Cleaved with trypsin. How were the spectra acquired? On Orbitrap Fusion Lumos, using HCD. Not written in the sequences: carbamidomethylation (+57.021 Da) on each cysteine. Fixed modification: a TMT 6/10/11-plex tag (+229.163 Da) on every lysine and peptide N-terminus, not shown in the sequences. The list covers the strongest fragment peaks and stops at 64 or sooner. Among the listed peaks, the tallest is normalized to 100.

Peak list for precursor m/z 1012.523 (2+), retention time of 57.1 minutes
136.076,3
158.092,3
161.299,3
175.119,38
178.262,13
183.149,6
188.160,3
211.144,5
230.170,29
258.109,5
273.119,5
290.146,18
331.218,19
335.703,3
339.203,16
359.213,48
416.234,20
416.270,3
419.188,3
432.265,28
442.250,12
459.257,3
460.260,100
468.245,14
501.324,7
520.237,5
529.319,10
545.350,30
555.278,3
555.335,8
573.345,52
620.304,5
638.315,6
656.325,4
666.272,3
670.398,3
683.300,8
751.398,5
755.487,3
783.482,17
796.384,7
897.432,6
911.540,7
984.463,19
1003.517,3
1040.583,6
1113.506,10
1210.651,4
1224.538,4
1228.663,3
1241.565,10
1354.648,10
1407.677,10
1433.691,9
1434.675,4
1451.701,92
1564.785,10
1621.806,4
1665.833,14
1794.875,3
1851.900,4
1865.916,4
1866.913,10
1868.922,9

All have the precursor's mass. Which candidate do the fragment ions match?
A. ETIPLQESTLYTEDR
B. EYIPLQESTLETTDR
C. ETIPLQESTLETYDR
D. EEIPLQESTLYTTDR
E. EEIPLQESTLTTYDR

It is A, ETIPLQESTLYTEDR. b and y ions that find a matching peak: 22 for A, 4 for B, 20 for C, 4 for D and 4 for E.

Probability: 0.99
Labelled peaks:
* 175.119 = y(1)
* 290.146 = y(2)
* 419.188 = y(3)
* 520.237 = y(4)
* 683.300 = y(5)
* 796.384 = y(6)
* 897.432 = y(7)
* 984.463 = y(8)
* 1113.506 = y(9)
* 1241.565 = y(10)
* 1354.648 = y(11)
* 1451.701 = y(12)
* 1564.785 = y(13)
* 1665.833 = y(14)
* 359.213 = b(1)
* 460.260 = b(2)
* 573.345 = b(3)
* 670.398 = b(4)
* 783.482 = b(5)
* 911.540 = b(6)
* 1040.583 = b(7)
* 1228.663 = b(9)
* 158.092 = y(1)-NH3
* 273.119 = y(2)-NH3
* 666.272 = y(5)-NH3
* 1224.538 = y(10)-NH3
* 1433.691 = y(12)-H2O
* 1434.675 = y(12)-NH3
* 442.250 = b(2)-H2O
* 555.335 = b(3)-H2O
* 1210.651 = b(9)-H2O
* 331.218 = a(1)
* 432.265 = a(2)
* 545.350 = a(3)
* 755.487 = a(5)
* 1003.517 = p-H2O++
* 183.149 = int. IP-CO
* 211.144 = int. IP
* 258.109 = int. QE
* 339.203 = int. PLQ
* 468.245 = int. PLQE
* 555.278 = int. PLQES
* 656.325 = int. PLQEST
* 136.076 = Y immonium
* 230.170 = cleaved tag